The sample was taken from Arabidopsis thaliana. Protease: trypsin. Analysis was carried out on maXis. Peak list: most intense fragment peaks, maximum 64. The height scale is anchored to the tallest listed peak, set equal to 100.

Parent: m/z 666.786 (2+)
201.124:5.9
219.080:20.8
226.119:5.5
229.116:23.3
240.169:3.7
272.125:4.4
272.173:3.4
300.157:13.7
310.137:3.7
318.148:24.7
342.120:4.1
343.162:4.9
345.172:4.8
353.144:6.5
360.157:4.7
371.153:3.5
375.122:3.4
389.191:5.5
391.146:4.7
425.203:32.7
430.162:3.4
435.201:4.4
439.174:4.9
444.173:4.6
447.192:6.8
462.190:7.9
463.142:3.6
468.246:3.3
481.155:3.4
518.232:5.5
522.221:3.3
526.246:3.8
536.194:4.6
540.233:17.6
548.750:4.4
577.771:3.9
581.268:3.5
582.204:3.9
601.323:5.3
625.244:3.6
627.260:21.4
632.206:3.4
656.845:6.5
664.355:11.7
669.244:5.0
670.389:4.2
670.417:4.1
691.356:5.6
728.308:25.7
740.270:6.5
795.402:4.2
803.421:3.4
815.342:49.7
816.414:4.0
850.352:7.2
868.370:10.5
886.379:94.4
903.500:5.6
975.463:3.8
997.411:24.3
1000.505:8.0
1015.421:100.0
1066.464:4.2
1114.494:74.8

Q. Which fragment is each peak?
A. 1015.421: y9, 886.379: y8, 1114.494: y10, 815.342: y7, 425.203: y3, 728.308: y6, 318.148: b3, 997.411: y9-H2O, 229.116: int VE, 627.260: y5, 219.080: b2, 540.233: y4, 300.157: int VEA, 868.370: y8-H2O, 447.192: b4, 201.124: int VE-CO, 518.232: b5, 391.146: int STSD, 360.157: int MVE, 481.155: int SDYD, 522.221: y4-H2O

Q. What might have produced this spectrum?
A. SMVEASTSDYDK
Assignment confidence: very high

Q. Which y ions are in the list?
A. y3, y4, y5, y6, y7, y8, y9 and y10.

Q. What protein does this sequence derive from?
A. Chaperonin CPN60-like 1, mitochondrial (At2g33210, Q8L7B5), residues 382 to 393 (other genes whose proteins hold it: 3).

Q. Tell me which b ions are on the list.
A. b2, b3, b4 and b5.